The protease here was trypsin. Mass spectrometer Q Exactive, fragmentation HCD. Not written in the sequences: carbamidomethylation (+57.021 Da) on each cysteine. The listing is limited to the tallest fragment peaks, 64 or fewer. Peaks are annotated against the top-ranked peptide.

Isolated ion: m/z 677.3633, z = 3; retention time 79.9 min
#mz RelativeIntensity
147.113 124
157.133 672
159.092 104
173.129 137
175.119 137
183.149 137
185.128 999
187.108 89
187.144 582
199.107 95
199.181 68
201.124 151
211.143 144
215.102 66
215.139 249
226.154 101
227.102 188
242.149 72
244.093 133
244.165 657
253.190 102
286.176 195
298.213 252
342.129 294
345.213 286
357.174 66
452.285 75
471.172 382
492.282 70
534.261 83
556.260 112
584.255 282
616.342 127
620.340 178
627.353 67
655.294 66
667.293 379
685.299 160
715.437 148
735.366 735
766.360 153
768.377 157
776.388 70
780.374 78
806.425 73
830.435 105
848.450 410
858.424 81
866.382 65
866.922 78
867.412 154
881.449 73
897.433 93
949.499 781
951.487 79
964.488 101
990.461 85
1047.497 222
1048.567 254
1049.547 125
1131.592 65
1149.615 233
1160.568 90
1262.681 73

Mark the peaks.
147.11 y1; 244.17 y2; 345.21 y3; 492.28 y4; 620.34 y5; 735.37 y6; 848.45 y7; 949.50 y8; 1048.57 y9; 1149.62 y10; 185.13 b2; 298.21 b3; 768.38 b7; 226.15 y2-H2O; 830.44 y7-H2O; 858.42 y15-NH3(2+); 157.13 a2; 173.13 int. TV-CO; 183.15 int. LP-CO; 187.14 int. LT-CO; 199.11 int. TP; 201.12 int. TV; 211.14 int. LP; 215.14 int. LT; 227.10 int. PE; 244.09 int. DQ; 342.13 int. PED; 357.17 int. IDQ; 471.17 int. PEDE; 584.26 int. PEDEL; 685.30 int. PEDELT

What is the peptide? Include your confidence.
ALLPEDELTVTIDQFTPK, 99%

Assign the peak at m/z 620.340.
It is y5 at m/z 620.340: the last 5 residues (QFTPK), charge 1+.

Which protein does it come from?
Carboxylic ester hydrolase (PSYICH_LOCUS9903, A0A9P0CVE0), residues 323 to 340.

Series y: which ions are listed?
y1, y2, y3, y4, y5, y6, y7, y8, y9 and y10.